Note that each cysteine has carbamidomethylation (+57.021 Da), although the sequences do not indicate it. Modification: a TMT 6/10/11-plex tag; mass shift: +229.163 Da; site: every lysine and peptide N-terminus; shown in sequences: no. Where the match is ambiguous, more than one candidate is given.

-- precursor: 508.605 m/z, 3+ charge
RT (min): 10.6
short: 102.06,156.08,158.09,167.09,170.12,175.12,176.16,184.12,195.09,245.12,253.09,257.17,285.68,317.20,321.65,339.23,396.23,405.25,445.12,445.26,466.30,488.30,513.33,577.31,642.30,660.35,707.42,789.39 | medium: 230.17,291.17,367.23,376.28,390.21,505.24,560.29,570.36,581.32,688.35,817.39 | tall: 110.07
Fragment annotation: 376.28 (y(1) +K); 513.33 (y(2) +H); 257.17 (y(2)^2+); 570.36 (y(3) +G); 285.68 (y(3)^2+); 707.42 (y(4) +H); 317.20 (b(1) +S); 445.26 (b(2) +Q); 560.29 (b(3) +D); 688.35 (b(4) +Q); 817.39 (b(5) +E); 660.35 (a(4)); 789.39 (a(5)); 167.09 (HG-CO internal); 195.09 (HG internal); 102.06 (immonium E); 110.07 (immonium H); 230.17 (cleaved tag)
Matches:
#1 SQDQEHGHK (firm)
Calculated monoisotopic mass: 1522.7894 Da; Backbone bonds with an ion: 8 of 8; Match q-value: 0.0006; Source protein: Semenogelin-2 (SEMG2, Q02383); Cleavage: one end was not made by the enzyme; Order taken from the database: none

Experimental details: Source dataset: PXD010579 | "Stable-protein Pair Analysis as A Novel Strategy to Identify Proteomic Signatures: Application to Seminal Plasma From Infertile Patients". The biological source of the sample is Homo sapiens. Cell-free seminal plasma; reduction with TCEP, alkylation with IAA, acetone precipitation, trypsin digestion; TMT 10-plex labelling, C18 clean-up; nano-LC C18 320 min gradient on LTQ-Orbitrap Velos, positive mode, top-50 HCD MS2. Enzyme: trypsin. The spectra come from LTQ Orbitrap Velos, and fragmentation was by HCD.